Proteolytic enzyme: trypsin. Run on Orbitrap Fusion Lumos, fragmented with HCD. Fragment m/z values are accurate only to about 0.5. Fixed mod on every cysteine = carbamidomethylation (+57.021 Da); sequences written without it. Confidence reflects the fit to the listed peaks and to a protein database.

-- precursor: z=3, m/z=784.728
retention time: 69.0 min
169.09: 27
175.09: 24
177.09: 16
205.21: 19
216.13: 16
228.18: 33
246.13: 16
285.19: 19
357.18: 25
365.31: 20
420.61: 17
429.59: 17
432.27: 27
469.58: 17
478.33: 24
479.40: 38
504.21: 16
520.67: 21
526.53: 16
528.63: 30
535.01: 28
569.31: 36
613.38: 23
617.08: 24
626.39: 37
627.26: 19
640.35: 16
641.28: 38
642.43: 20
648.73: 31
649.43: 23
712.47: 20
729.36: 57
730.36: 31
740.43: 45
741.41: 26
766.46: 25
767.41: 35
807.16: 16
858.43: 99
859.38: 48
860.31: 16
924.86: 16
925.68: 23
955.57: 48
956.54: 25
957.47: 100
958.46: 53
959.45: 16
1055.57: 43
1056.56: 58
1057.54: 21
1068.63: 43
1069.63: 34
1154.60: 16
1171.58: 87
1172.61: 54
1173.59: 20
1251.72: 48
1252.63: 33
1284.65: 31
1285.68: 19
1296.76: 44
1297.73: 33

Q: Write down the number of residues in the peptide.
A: The peptide has 19 residues.

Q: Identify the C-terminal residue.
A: It is arginine (R).

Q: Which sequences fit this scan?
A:
1. LNEFHVSQLLDVVECHWAR | 0.99

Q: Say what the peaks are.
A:
mz,ion
957.47,y7
858.43,y6
1171.58,y9
1056.56,y8
729.36,y5
1172.61,y9 isotope
958.46,y7 isotope
955.57,b8
859.38,y6 isotope
740.43,b6
1296.76,b11
1068.63,b9
479.40,y7^2+
641.28,b5 or b16^3+
569.31,y4
1069.63,b9 isotope
1297.73,b11 isotope
228.18,b2
730.36,y5 isotope
1284.65,y10
648.73,b11^2+
535.01,b9^2+
432.27,y3
741.41,b6 isotope
357.18,b3
956.54,b8 isotope
478.33,b8^2+
617.08,y15^3+
175.09,y1
613.38,a5
1057.54,y8 isotope
365.31,y5^2+
712.47,a6
285.19,y4^2+
1285.68,y10 isotope
246.13,y2
504.21,b4
924.86,y15^2+
807.16,y13^2+

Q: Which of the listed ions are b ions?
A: b2, b3, b4, b6, b8, b9 and b11.

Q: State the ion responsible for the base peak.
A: mz=957.47; ion=y7; description=the last 7 residues (VECHWAR), charge 1+

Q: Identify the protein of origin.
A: Mitochondrial RNA binding complex 1 subunit (Tb04.1D20.380, Q57Y19), residues 229 to 247 (not unique: other genes encoding it, 1).